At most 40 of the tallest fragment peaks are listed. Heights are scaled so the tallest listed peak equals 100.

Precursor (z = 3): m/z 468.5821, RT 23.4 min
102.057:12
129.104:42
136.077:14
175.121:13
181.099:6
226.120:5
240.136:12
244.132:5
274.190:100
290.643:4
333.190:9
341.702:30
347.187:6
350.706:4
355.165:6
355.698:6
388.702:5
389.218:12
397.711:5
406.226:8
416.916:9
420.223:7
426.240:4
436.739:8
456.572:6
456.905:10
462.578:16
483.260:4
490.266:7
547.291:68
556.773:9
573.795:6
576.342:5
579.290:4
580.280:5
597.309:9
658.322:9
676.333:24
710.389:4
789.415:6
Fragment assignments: 175.12: y1 | 274.19: y2 | 389.22: y3 | 490.27: y4 | 547.29: y5 | 676.33: y6 | 789.42: y7 | 573.80: y10(2+) | 658.32: y6-H2O | 240.14: b2-H2O | 355.17: b3-H2O | 483.26: b4-H2O | 597.31: b5-H2O | 710.39: b6-H2O | 355.70: b6-H2O(2+) | 420.22: b7-H2O(2+) | 556.77: b10-H2O(2+) | 102.06: a1 | 462.58: precursor-H2O(3+) | 244.13: int. KD
Best match: EKDKNLEGTDVR, 0.99
PTMs: none
Elemental formula: C57H98N18O23
Monoisotopic mass: 1402.7052 Da
Error: +13.7 ppm
Explained intensity: 64%
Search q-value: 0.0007

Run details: Conditions of this sample: material: bacterial cells; medium: meat simulation medium; time: exponential growth phase. Digestion enzyme: trypsin. How were the spectra acquired? On Q Exactive HF-X, using HCD.